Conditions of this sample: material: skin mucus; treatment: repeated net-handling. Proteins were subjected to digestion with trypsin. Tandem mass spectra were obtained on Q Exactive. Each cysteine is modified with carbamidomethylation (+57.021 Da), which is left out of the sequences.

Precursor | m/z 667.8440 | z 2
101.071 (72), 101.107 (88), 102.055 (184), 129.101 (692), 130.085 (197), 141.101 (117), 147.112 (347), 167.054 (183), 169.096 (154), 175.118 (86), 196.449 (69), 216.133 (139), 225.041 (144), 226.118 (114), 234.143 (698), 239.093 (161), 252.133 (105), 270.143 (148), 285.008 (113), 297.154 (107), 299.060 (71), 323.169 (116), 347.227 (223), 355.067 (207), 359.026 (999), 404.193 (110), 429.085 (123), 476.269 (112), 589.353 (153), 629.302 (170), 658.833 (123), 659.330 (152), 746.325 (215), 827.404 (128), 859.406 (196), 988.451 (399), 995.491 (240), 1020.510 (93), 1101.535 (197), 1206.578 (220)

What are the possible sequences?
KGESQTDIEISK (99%)

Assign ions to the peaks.
y1: 147.112
y2: 234.143
y3: 347.227
y4: 476.269
y5: 589.353
y9: 1020.510
y11: 1206.578
b7: 746.325
b8: 859.406
b9: 988.451
b10: 1101.535
y1-H2O: 129.101
y1-NH3: 130.085
y2-H2O: 216.133
b2-NH3: 169.096
b3-H2O: 297.154
a1: 101.107
p-H2O 2+: 658.833
p-NH3 2+: 659.330
Q immonium: 101.071
E immonium: 102.055

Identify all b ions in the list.
b7, b8, b9 and b10.

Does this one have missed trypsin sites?
It contains 1, located after K1.

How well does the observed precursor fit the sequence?
Error in ppm: +0.7 (calculated m/z 667.8435).

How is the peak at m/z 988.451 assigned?
The ion b9 accounts for m/z 988.451: the first 9 residues (KGESQTDIE), charge 1+.